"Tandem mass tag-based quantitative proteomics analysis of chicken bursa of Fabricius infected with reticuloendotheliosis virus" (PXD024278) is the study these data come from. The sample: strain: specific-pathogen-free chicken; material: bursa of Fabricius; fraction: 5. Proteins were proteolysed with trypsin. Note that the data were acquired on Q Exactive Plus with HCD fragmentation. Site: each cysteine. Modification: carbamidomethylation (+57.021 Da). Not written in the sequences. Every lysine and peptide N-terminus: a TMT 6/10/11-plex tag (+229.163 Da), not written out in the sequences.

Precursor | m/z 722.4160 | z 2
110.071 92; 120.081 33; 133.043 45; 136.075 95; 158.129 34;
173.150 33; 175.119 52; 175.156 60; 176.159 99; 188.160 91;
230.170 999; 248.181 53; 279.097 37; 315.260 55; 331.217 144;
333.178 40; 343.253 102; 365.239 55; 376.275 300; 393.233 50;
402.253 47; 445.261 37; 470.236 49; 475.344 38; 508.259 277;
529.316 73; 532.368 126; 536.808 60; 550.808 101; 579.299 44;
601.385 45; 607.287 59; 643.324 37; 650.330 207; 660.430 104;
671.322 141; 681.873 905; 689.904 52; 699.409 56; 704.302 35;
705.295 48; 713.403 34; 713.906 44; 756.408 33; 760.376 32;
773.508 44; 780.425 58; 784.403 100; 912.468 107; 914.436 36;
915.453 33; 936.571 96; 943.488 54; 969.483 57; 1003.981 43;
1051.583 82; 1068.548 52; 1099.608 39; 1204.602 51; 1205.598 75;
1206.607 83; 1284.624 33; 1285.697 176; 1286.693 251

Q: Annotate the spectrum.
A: 136.08 imm(Y), 230.17 whole tag, 365.24 a1, 376.28 y1, 393.23 b1, 475.34 y2, 508.26 b2, 532.37 y3, 643.32 a3, 660.43 y4, 671.32 b3, 713.40 prec-H2O 2+, 713.91 prec-NH3 2+, 756.41 a4, 773.51 y5, 784.40 b4, 912.47 b5, 936.57 y6, 969.48 b6, 1051.58 y7, 1068.55 b7

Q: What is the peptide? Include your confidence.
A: YN[Deamidated]YIQGVK (prob. 99%)

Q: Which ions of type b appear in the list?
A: b1, b2, b3, b4, b5, b6 and b7.

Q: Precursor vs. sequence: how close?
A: Referenced to the computed m/z of 722.4160, the error is 0.0 ppm.

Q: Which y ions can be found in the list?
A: y1, y2, y3, y4, y5, y6 and y7.